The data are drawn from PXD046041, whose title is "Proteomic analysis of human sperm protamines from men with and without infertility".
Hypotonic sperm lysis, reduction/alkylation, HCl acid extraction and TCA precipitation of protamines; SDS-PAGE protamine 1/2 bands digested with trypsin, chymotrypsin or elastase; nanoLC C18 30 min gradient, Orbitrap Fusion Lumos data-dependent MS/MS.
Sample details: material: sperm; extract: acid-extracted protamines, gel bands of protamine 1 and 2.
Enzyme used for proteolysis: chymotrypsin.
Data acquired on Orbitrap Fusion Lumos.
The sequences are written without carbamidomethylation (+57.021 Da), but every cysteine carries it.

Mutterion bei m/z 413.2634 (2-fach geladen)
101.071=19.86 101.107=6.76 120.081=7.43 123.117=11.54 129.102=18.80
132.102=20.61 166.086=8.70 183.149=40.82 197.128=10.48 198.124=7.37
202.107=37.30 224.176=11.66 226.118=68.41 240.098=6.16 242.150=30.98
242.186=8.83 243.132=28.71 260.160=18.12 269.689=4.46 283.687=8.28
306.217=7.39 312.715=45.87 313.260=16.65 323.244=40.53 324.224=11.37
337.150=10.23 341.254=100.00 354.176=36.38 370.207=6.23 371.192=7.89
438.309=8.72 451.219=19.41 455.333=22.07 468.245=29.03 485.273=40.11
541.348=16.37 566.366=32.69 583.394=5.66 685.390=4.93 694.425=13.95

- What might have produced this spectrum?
  KLVPQQL 0.98

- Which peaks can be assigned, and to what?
  132.102  y1
260.160  y2
485.273  y4
242.186  b2
341.254  b3
438.309  b4
566.366  b5
283.687  b5 2+
694.425  b6
242.150  y2-H2O
243.132  y2-NH3
370.207  y3-H2O
371.192  y3-NH3
468.245  y4-NH3
224.176  b2-H2O
323.244  b3-H2O
324.224  b3-NH3
101.107  a1
313.260  a3
197.128  internal-VP
198.124  internal-PQ-CO
226.118  internal-PQ
354.176  internal-PQQ
101.071  immonium Q

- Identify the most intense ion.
  m/z 341.254 is b3: the first 3 residues (KLV), charge 1+.

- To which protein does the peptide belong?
  Cytochrome c oxidase subunit 5B, mitochondrial (COX5B, P10606), residues 121 to 127.